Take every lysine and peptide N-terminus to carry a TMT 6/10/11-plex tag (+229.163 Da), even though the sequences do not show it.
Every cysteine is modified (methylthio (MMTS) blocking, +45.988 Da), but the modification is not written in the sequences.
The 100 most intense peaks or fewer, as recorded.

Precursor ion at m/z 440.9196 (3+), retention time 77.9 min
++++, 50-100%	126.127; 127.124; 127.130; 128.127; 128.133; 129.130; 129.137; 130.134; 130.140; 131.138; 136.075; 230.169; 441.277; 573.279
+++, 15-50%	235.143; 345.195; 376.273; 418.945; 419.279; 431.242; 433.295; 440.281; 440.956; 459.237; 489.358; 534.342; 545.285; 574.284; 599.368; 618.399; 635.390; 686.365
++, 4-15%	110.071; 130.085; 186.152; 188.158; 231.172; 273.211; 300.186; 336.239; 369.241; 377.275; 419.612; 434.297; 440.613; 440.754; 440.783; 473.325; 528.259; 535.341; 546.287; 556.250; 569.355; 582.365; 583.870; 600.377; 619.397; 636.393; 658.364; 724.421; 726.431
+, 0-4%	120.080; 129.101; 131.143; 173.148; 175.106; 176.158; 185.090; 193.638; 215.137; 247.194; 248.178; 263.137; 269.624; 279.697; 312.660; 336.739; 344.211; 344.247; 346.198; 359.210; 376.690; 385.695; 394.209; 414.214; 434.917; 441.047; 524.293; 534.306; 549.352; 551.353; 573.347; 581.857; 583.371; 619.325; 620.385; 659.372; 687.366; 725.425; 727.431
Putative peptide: DNNITTGK (prob. 85%); alternatively DNNLTTGK (prob. 15%)
Mass alone cannot separate the I and L versions.
Formula: C50[13C]8H99N13[15N]2O19; Precursor mass error: -6.1 ppm; Share of listed intensity explained: 69%; Bond coverage: 7 of 7; Observed mass: 1319.737 Da
Annotated peaks, assuming the first:
  376.27 y1
  433.30 y2
  534.34 y3
  635.39 y4
  345.20 b1
  459.24 b2
  573.28 b3
  686.37 b4
  556.25 b3-NH3
  431.24 a2
  545.29 a3
  658.36 a4
  434.92 parent-H2O+++
  215.14 internal-IT
  230.17 tag ion
  126.13 reporter
  127.12 reporter
  127.13 reporter
  128.13 reporter
  128.13 reporter
  129.13 reporter
  129.14 reporter
  130.13 reporter
  130.14 reporter
  131.14 reporter
  131.14 reporter
  231.17 tag ion iso1
  346.20 b1 iso1
  377.28 y1 iso1
  434.30 y2 iso1
  535.34 y3 iso1
  546.29 a3 iso1
  574.28 b3 iso1
  636.39 y4 iso1
  659.37 a4 iso1
  687.37 b4 iso1

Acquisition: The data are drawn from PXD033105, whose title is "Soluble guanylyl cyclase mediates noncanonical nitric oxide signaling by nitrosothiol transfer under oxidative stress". Organisms in this study: Mus musculus and Rattus norvegicus. Proteolysis: trypsin. Run on Q Exactive HF.